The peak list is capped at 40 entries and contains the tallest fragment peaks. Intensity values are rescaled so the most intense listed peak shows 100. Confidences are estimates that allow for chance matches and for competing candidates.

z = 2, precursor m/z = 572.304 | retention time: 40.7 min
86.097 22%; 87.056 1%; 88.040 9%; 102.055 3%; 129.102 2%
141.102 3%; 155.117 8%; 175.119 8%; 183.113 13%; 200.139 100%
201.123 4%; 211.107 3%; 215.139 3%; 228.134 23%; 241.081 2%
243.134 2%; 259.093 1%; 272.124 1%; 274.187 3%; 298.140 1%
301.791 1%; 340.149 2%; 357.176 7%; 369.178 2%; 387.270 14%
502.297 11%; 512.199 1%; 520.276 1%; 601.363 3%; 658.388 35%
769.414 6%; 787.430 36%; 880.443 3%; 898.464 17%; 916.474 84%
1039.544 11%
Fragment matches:
200.139: a2
916.474: y8
787.430: y7
658.388: y6
228.134: b2
86.097: immonium L/I
898.464: y8-H2O
387.270: y3
502.297: y4
88.040: immonium D
175.119: y1
357.176: b3
769.414: y7-H2O
601.363: y5
102.055: immonium E
274.187: y2
215.139: internal IE-CO
211.107: b2-NH3
340.149: b3-NH3
241.081: internal EE-H2O
243.134: internal IE
87.056: a1
259.093: internal EE
272.124: internal GVD
Candidates, best first:
1) NIEEGVDLVR, probability 0.99
Formula: C48H82N14O18; Intensity explained: 88%; Species: Sordaria macrospora; Precursor neutral mass: 1142.593 Da; Residues the ladder does not order: N1-I2

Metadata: Sample: Sordaria macrospora. Digestion protease: trypsin.